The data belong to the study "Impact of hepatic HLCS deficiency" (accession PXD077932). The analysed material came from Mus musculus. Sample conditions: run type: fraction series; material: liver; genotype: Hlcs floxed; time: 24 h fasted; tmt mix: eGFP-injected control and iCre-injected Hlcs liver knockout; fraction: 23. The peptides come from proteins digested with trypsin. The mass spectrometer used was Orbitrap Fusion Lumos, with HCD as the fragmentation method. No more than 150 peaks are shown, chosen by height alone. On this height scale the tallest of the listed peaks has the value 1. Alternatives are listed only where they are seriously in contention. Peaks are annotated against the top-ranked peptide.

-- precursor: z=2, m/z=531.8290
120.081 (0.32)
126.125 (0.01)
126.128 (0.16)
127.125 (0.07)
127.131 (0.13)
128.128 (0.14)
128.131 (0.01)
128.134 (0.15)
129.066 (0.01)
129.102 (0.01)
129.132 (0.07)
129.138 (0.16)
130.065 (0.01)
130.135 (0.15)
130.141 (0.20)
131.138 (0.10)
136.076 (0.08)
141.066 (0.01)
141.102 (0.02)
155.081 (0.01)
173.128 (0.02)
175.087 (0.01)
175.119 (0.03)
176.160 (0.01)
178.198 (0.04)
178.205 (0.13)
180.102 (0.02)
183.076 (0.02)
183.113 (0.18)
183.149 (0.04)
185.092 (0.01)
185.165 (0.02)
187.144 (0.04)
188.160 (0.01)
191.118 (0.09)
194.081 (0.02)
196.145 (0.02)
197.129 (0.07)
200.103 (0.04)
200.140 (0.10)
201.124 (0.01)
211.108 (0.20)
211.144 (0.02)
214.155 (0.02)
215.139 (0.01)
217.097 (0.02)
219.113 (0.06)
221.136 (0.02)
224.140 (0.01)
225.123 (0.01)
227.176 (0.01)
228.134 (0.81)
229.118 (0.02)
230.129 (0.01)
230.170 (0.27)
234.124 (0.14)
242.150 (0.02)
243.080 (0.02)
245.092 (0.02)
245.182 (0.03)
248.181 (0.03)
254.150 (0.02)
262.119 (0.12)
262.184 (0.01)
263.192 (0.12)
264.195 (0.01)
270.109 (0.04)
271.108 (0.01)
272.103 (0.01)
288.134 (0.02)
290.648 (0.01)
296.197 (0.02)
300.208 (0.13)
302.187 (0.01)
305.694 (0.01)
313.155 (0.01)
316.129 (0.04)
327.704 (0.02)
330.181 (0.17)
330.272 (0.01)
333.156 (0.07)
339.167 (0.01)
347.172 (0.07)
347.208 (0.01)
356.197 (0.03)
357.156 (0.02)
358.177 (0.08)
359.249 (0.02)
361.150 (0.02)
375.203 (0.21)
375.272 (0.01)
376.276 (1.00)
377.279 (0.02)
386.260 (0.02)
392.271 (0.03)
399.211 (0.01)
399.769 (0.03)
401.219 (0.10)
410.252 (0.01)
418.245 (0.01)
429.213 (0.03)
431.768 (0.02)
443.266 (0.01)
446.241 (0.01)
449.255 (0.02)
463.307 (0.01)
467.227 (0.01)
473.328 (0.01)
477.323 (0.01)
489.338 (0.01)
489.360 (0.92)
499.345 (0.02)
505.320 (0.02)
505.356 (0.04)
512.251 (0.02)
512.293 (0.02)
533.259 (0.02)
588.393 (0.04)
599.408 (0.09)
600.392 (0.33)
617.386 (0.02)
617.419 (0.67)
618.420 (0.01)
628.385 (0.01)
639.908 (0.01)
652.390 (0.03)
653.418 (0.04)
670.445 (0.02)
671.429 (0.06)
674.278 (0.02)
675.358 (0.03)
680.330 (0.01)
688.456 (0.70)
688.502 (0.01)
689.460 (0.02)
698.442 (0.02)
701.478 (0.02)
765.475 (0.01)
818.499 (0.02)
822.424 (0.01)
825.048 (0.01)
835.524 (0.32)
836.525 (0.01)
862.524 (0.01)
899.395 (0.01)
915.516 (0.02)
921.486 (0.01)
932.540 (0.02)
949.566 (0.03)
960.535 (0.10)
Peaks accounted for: 120.081 is imm(F) | 126.125 is tag reporter | 126.128 is tag reporter | 127.125 is tag reporter | 127.131 is tag reporter | 128.128 is tag reporter | 128.131 is tag reporter | 128.134 is tag reporter | 129.132 is tag reporter | 129.138 is tag reporter | 130.135 is tag reporter | 130.141 is tag reporter | 131.138 is tag reporter | 191.118 is internal FA-28 | 200.103 is internal AQ | 200.140 is a2 | 211.108 is b2-17 | 214.155 is internal QL-28 | 219.113 is internal FA | 228.134 is b2 | 230.170 is tag ion | 234.124 is internal NF-28 | 242.150 is internal QL | 262.119 is internal NF | 333.156 is internal NFA | 347.172 is internal FAQ | 347.208 is a3 | 358.177 is b3-17 | 359.249 is y1-17 | 375.203 is b3 | 376.276 is y1 | 377.279 is y1 isotope | 418.245 is a4 | 429.213 is b4-17 | 446.241 is b4 | 489.360 is y2 | 599.408 is y3-18 | 600.392 is y3-17 | 617.419 is y3 | 618.420 is y3 isotope | 670.445 is y4-18 | 671.429 is y4-17 | 688.456 is y4 | 689.460 is y4 isotope | 818.499 is y5-17 | 835.524 is y5 | 836.525 is y5 isotope | 932.540 is y6-17 | 949.566 is y6
Sequence: LNFAQLK(tmt), probability 99%
PTMs: a TMT 6/10/11-plex tag on K7; Molecular formula: C47[13C]4H84N11[15N]O12; Error: -0.2 ppm; Bond coverage: 6 of 6; Species: Mus musculus; Order not shown by the fragments: none